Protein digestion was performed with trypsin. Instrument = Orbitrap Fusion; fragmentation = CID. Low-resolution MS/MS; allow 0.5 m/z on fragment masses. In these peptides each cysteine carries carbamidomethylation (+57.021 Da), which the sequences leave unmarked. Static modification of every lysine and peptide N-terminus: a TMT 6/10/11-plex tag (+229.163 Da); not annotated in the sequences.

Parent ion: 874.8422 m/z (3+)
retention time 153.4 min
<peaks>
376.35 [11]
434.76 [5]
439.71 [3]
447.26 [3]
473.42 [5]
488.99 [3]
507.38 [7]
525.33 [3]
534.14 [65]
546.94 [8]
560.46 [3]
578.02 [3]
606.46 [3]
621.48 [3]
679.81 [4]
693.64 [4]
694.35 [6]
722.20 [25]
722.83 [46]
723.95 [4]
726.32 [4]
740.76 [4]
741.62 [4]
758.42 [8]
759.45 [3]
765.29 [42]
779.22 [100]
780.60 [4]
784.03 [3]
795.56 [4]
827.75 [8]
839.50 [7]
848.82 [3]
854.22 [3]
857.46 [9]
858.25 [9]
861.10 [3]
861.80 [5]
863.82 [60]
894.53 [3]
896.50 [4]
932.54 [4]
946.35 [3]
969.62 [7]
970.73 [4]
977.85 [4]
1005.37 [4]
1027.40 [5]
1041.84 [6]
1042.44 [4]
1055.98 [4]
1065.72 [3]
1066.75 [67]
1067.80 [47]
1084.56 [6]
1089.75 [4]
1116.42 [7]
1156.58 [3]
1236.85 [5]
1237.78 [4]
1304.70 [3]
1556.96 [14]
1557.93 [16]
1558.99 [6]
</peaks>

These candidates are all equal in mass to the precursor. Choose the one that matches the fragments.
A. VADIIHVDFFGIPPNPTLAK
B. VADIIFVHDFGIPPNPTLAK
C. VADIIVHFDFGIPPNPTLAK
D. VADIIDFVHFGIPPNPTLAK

Answer: A, VADIIHVDFFGIPPNPTLAK. Matched b and y ions by option: 19 for A, 15 for B, 17 for C and 15 for D.

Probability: 0.99
Fragment assignments: y1 = 376.35 | y8^2+ = 534.14 | b8^2+ = 546.94 | y3 = 560.46 | b11^2+ = 722.83 | y5 = 758.42 | y5 iso1 = 759.45 | b12^2+ = 779.22 | b13^2+ = 827.75 | y7 = 969.62 | y7 iso1 = 970.73 | y8 = 1066.75 | y8 iso1 = 1067.80 | y10 = 1236.85 | y10 iso1 = 1237.78 | b12 = 1556.96 | b12 iso1 = 1557.93